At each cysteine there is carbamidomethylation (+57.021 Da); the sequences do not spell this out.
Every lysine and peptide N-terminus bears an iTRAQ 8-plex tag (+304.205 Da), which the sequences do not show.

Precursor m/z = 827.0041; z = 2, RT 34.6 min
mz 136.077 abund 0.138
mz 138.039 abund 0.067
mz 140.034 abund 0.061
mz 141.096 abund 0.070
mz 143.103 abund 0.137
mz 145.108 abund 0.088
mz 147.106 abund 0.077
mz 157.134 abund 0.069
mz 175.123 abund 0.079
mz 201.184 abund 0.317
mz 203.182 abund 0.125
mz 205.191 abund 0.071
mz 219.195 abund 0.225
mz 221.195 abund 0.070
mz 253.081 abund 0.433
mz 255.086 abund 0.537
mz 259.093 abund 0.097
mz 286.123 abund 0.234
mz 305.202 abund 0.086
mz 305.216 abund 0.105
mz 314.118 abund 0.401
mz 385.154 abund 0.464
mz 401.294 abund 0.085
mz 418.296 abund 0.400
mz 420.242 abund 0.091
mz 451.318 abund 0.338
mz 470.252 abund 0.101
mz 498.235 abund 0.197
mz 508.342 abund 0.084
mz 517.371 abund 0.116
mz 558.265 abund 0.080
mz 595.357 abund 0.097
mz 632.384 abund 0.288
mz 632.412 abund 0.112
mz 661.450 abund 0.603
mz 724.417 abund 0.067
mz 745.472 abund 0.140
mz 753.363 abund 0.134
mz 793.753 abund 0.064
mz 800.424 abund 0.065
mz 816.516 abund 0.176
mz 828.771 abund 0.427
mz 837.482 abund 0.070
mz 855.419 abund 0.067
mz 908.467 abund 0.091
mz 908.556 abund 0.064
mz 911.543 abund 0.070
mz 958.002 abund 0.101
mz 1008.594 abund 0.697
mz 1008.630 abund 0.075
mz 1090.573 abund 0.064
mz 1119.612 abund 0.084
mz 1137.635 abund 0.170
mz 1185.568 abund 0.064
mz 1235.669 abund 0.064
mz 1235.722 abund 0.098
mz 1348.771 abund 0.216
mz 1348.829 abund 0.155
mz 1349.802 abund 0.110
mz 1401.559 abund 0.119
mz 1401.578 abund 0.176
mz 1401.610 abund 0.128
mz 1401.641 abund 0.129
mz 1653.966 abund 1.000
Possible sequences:
1. LVDLALESGK (confident)
Mods: only the fixed ones; Calculated monoisotopic mass: 1651.9970 Da; Precursor error: -2.0 ppm; Intensity explained: 17%; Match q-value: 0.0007; Stretches of unproven order: E7-S8
Matched peaks:
- 305.22: whole tag
- 418.30: b1+
- 451.32: y1+
- 508.34: y2+
- 517.37: b2+
- 632.38: b3+
- 724.42: y4+
- 745.47: b4+
- 816.52: b5+
- 837.48: y5+
- 1119.61: y8-NH3+
- 1235.72: y9+

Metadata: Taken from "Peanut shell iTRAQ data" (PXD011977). The sample originates from Arachis hypogaea. Recorded for this sample: run type: fraction series; material: shell; extract: high-pH reversed-phase peptide fraction; itraq channels: mixed treatment conditions. Protease: trypsin. Spectra were acquired on TripleTOF 5600.